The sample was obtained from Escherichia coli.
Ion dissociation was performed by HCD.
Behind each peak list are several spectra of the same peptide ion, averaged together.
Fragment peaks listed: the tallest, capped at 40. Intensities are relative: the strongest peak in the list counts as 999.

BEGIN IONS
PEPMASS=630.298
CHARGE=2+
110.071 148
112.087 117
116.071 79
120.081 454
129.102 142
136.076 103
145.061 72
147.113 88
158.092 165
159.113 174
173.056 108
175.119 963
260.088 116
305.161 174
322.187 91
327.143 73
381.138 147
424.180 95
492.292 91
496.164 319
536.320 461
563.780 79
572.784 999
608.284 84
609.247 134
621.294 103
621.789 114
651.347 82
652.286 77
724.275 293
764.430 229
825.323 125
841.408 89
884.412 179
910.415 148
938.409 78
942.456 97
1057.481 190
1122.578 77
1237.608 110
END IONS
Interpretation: DGSVDIDTLFR with a sodium ion in place of a proton (+21.982 Da) (unlocalised) [0.99]
Source protein: 5-methyltetrahydropteroyltriglutamate--homocysteine methyltransferase (metE, P25665)
Assigned peaks: imm R-NH3 at 112.09 | imm F at 120.08 | int. GS at 145.06 | y1-NH3 at 158.09 | y1 at 175.12 | y2-NH3 at 305.16 | y2 at 322.19 | b4 at 381.14 | b5 at 496.16 | y4 at 536.32 | b6 at 609.25 | prec-H2O^2+ at 621.29 | prec-NH3^2+ at 621.79 | y5 at 651.35 | b7 at 724.28 | y6 at 764.43 | b8 at 825.32 | a9 at 910.42 | b9 at 938.41 | y10 at 1122.58